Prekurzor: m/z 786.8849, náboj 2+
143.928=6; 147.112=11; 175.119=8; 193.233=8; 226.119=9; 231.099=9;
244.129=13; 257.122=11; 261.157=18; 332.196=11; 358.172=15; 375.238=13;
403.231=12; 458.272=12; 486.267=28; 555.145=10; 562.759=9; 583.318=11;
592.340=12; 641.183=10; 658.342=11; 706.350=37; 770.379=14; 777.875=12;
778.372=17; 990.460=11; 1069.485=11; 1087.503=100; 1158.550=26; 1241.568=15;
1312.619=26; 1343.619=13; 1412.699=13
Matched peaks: no assignments
Proposed peptide: none found
Neutral mass: 1571.755 Da

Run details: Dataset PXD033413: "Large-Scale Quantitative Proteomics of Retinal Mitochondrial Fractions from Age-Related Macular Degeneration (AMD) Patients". Organism(s): Homo sapiens. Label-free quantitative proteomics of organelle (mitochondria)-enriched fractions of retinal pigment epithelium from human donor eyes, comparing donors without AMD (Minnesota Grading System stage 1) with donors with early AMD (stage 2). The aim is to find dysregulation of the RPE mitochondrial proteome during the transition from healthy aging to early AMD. Recorded for this sample: material: retinal pigment epithelium, organelle-enriched fraction; clinical group: early AMD (Minnesota Grading System stage 2). Proteins were cut into peptides with trypsin. Measured on Orbitrap Fusion Lumos.